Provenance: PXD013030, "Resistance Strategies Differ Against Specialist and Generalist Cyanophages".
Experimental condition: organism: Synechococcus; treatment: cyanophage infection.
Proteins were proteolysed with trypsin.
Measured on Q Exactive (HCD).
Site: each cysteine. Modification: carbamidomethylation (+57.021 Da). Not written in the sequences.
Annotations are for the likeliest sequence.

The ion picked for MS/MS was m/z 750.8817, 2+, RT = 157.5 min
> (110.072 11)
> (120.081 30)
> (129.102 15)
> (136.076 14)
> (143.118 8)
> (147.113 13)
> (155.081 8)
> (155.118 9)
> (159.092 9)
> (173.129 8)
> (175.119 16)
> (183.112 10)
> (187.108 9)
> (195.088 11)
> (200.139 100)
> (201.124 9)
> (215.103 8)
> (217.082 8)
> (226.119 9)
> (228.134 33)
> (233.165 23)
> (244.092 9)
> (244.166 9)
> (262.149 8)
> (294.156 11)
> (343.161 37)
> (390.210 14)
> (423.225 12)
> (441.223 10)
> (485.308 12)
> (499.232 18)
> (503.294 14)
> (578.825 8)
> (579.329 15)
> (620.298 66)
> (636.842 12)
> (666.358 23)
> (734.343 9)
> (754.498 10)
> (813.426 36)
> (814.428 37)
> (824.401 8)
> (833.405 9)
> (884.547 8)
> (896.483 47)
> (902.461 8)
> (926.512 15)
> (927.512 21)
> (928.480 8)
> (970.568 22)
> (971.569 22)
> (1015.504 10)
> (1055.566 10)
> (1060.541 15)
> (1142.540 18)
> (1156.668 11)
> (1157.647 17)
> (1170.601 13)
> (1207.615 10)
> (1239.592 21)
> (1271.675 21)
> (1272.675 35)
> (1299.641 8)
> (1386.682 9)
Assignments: imm H 110.072, imm F 120.081, y1 175.119, b2 195.088, b3 294.156, b4 441.223, y9 1060.541, y10 1207.615
Assignment: HGVFPLGEEFNVR
Probability correct: 0.90
Modifications: none | Chemical formula: C69H101N19O19 | Calculated mass: 1499.7521 Da | Intensity explained: 10% | Neutral mass: 1499.749 Da